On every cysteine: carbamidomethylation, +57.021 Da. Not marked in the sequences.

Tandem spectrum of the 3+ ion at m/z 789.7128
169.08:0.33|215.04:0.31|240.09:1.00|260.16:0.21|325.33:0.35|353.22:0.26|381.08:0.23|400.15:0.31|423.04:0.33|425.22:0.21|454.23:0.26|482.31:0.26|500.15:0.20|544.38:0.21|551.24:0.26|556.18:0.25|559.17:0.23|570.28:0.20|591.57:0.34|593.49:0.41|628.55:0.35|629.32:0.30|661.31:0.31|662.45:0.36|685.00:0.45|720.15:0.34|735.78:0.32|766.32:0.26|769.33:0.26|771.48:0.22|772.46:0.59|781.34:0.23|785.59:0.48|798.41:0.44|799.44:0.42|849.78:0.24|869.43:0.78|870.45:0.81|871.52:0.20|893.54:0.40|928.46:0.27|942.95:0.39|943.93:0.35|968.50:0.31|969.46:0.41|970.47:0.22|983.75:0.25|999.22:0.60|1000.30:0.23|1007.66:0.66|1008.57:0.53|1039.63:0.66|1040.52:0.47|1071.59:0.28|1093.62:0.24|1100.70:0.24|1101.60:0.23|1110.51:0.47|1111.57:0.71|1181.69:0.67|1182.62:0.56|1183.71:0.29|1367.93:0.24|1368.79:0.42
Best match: APAIETSEEAWAAAVAHAN(+0.98)SVDR
Probability: 80%
Lower-ranked matches: something else, probability 20%
Precursor neutral mass: 2366.117 Da
Fragment annotation: {"169.08": "b2", "240.09": "b3", "353.22": "b4", "454.23": "a5", "482.31": "b5", "556.18": "y11^2", "593.49": "b11^2", "662.45": "y6", "685.00": "y13^2", "720.15": "y14^2", "766.32": "y22^3", "771.48": "a8", "781.34": "b8-H2O or y7-H2O", "799.44": "y7 or b8", "849.78": "y16^2", "870.45": "y8", "871.52": "y8+i", "928.46": "b9", "969.46": "y9", "970.47": "y9+i", "1039.63": "b21^2", "1040.52": "y10", "1093.62": "y11-H2O", "1111.57": "y11", "1368.79": "y13"}

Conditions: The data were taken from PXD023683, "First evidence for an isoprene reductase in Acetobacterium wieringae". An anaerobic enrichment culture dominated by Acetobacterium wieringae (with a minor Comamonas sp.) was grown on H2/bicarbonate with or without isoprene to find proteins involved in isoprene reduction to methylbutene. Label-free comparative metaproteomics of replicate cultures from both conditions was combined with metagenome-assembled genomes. Sample details: organism: enrichment culture (Acetobacterium wieringae and Comamonas sp.); material: cells; medium: H2/bicarbonate minimal medium; treatment: isoprene; time: 10 days. Digestion: trypsin. The instrument was Orbitrap Fusion Lumos, and the fragmentation method was HCD. Fragment masses are of low resolution, good to about 0.5 m/z.